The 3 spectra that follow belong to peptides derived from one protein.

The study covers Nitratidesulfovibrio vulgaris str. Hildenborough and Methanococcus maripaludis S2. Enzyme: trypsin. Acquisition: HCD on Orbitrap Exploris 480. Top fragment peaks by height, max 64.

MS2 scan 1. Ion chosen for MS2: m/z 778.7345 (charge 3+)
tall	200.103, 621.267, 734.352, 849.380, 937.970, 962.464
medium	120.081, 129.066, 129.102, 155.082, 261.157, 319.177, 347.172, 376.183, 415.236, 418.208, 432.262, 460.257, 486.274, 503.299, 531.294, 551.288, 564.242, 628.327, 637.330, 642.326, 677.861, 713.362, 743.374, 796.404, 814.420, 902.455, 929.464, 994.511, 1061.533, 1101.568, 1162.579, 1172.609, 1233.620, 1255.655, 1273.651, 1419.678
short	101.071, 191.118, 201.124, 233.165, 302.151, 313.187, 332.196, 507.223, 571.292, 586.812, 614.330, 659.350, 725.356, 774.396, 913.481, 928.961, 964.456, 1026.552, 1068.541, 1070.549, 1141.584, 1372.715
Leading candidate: GAAFLAGAQKGEATVIDIGGMDNK (prob. 99%)
Fragment matches: y9 = 962.464, y8 = 849.380, y6 = 621.267, y7 = 734.352, b3 = 200.103, y19^2+ = 937.970, y18^2+ = 902.455, b5 = 460.257, b4 = 347.172, y2 = 261.157, b14-H2O^2+ = 628.327, imm F = 120.081, b6 = 531.294, a5 = 432.262, a4 = 319.177, y1-H2O = 129.102, y20^2+ = 994.511, y10 = 1061.533, y5 = 564.242, b14-H2O = 1255.655, y14 = 1419.678, b2 = 129.066, y11 = 1162.579, a6 = 503.299, b12 = 1101.568, y3 = 376.183, b13 = 1172.609, b14^2+ = 637.330, b14 = 1273.651, y12 = 1233.620, b15-H2O^2+ = 677.861, y19-NH3^2+ = 929.464, b12^2+ = 551.288, a2 = 101.071, y15^2+ = 774.396, internal LAGA = 313.187, internal TV = 201.124, y4 = 507.223, b8 = 659.350, y19-H2O^2+ = 928.961, internal AFL = 332.196, b15 = 1372.715, b13^2+ = 586.812

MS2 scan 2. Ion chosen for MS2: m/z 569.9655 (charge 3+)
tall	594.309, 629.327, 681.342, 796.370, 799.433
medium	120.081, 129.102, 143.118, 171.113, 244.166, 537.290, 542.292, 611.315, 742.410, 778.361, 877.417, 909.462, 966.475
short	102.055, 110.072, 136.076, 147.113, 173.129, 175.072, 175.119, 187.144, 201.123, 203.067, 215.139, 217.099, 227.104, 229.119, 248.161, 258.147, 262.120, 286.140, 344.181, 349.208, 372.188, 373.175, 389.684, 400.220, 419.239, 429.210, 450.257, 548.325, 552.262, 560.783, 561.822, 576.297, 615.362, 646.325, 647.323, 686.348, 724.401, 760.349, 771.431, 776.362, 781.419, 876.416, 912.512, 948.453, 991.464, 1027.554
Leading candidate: KQDGISLGLDSGSTTTK (prob. 99%)
Fragment matches: y8 = 796.370, b8 = 799.433, y7 = 681.342, b6 = 629.327, y6 = 594.309, y1-H2O = 129.102, y10 = 966.475, b2-H2O^2+ = 120.081, b6-H2O = 611.315, internal GI-CO = 143.118, b5 = 542.292, y8-H2O = 778.361, b7 = 742.410, internal GI = 171.113, y9 = 909.462, y5 = 537.290, internal DGI = 286.140, b8-H2O = 781.419, y1 = 147.113, y4 = 450.257, internal IS = 201.123, y3 = 349.208, internal IS-CO = 173.129, y2 = 248.161, internal LD = 229.119, b7-H2O = 724.401, b9 = 912.512, internal DS = 203.067, b4 = 429.210, internal DGIS = 373.175, internal GIS = 258.147, y6-H2O = 576.297, internal DS-CO = 175.072, b3 = 372.188, b8^2+ = 400.220, y8-H2O^2+ = 389.684

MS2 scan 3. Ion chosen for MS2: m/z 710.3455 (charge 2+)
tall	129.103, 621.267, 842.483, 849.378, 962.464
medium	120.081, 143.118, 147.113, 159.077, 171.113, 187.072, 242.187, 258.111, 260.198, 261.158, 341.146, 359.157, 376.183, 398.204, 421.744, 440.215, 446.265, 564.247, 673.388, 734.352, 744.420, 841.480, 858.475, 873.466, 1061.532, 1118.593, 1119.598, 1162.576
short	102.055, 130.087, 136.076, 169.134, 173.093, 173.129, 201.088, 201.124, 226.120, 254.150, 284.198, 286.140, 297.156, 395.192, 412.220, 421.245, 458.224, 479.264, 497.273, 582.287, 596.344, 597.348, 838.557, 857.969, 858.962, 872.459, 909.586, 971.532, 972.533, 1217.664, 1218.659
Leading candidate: GEATVIDIGGMDNK (prob. 99%)
Fragment matches: y1-H2O = 129.103, y9 = 962.464, y8 = 849.378, y6 = 621.267, b2 = 187.072, internal IG-CO = 143.118, y7 = 734.352, b4-H2O = 341.146, y10 = 1061.532, b5-H2O = 440.215, b3 = 258.111, internal IG = 171.113, y1 = 147.113, b4 = 359.157, y2 = 261.158, a2 = 159.077, y11 = 1162.576, y5 = 564.247, y3 = 376.183, y1-NH3 = 130.087, internal TV-CO = 173.129, internal AT = 173.093, internal TV = 201.124, b5 = 458.224, imm E = 102.055, internal DIG = 286.140, internal EA = 201.088

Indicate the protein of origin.
2-hydroxyglutaryl-CoA dehydratase (Component A) related protein (MMP0608, Q6LZL6, Methanococcus maripaludis).

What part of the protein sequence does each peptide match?
KQDGISLGLDSGSTTTK (143-159), GAAFLAGAQKGEATVIDIGGMDNK (233-256), GEATVIDIGGMDNK (243-256).

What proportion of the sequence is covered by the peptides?
Coverage 10% (41/411 residues).